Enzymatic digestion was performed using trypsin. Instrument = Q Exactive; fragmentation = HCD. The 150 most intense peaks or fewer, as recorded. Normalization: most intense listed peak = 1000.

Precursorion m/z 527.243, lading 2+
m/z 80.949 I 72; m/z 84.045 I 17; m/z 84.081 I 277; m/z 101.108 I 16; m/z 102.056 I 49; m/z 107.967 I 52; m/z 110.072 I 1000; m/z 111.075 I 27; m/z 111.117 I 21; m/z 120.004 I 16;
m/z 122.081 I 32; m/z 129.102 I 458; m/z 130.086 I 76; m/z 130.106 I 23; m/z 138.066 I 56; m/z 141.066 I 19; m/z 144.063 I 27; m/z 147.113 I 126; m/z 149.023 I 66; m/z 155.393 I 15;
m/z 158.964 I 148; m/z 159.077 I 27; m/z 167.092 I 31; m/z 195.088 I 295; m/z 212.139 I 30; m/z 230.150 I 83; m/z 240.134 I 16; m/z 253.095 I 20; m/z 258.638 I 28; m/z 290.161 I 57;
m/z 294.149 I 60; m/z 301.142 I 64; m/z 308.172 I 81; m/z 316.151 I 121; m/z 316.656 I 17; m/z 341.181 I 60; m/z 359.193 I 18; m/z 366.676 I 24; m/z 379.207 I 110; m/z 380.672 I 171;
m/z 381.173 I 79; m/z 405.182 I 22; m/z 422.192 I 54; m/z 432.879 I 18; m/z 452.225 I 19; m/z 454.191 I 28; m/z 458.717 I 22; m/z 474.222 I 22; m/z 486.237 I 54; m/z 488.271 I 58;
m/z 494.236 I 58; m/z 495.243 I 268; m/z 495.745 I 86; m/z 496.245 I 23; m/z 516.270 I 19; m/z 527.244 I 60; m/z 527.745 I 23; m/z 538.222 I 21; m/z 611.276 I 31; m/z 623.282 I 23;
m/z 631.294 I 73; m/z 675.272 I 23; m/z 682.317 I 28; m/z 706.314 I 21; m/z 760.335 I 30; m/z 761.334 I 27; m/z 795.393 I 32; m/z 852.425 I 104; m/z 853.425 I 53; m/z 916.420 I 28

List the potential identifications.
HGLAHDEM(ox)K [confident]

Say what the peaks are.
imm(H)	110.072
y(1)-18	129.102
b(2)	195.088
imm(K-17)	84.081
prec-64(2+)	495.243
b(7)(2+)	380.672
y(1)	147.113
b(6)(2+)	316.151
b(4)	379.207
y(8)-64	852.425
prec-64(2+) M+1	495.745
y(2)-64	230.150
b(3)	308.172
b(7)(2+) M+1	381.173
y(1)-17	130.086
b(6)	631.294
y(2)	294.149
prec(2+)	527.244
a(5)	488.271
b(3)-18	290.161
y(8)-64 M+1	853.425
imm(E)	102.056
y(5)-64	611.276
a(2)	167.092
b(7)	760.335
b(5)(2+)	258.638
b(8)(2+)	454.191
y(8)	916.420
y(6)-64	682.317
b(7) M+1	761.334
imm(H) M+1	111.075
prec(2+) M+1	527.745
y(5)	675.272
prec-64(2+) M+2	496.245
y(1)-18 M+1	130.106
y(8)(2+)	458.717
y(4)-64	474.222
y(3)-18	405.182
y(4)	538.222
HD internal	253.095
b(5)	516.270
y(3)-64	359.193
imm(E-18)	84.045
b(6)(2+) M+1	316.656
imm(K)	101.108

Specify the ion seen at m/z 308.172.
m/z 308.172 = b(3); the first 3 residues (HGL), charge 1+.